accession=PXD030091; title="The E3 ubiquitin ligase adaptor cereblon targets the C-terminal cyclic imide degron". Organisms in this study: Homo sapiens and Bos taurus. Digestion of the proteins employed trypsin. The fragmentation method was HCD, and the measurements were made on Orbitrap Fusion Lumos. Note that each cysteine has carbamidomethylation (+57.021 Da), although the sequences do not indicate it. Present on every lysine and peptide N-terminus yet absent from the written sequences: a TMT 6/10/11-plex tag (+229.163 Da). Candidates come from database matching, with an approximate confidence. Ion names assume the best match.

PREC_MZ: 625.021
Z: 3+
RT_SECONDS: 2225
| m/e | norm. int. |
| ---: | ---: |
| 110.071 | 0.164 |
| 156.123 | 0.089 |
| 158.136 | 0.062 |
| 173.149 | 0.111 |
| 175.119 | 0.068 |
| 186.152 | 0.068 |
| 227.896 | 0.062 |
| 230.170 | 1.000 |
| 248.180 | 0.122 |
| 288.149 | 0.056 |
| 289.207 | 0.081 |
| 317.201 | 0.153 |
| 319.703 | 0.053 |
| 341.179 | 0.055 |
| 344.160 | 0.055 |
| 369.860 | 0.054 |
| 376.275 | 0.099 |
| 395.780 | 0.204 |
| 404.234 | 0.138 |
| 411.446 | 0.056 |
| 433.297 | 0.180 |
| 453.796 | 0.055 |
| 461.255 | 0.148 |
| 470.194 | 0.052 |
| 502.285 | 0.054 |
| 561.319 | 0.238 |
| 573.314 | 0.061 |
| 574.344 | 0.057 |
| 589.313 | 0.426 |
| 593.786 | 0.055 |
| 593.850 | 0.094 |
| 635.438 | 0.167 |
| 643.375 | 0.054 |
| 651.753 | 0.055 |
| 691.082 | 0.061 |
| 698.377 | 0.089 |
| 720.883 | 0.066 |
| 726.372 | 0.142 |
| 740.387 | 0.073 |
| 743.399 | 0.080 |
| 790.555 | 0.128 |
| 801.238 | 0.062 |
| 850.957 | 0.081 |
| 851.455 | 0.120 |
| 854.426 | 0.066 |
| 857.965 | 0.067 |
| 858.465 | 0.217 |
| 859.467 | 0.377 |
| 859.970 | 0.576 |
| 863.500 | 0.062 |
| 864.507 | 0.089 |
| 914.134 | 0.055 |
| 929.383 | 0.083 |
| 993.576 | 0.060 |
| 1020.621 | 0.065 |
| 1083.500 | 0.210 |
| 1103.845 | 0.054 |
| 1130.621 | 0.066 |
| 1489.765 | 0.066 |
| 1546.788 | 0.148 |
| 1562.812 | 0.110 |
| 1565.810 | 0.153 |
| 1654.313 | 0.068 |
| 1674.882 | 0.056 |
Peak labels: 376.275 (y1); 433.297 (y2); 790.555 (y3); 395.780 (y3++); 574.344 (y6++); 317.201 (b1); 404.234 (b2); 461.255 (b3); 589.313 (b4); 726.372 (b5); 854.426 (b6); 1083.500 (b8); 720.883 (b9++); 740.387 (b10-H2O++); 289.207 (a1); 561.319 (a4); 698.377 (a5); 110.071 (H immonium); 230.170 (intact tag)
Best candidate: SSGQHQNDKGK
Match confidence: 99%
Other candidates: none
Modifications: only the fixed ones | Molecular formula: C70[13C]12H136N21[15N]3O25 | Share of listed intensity explained: 46% | Bond coverage: 9 of 10 | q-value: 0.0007 | Measured neutral mass: 1872.041 Da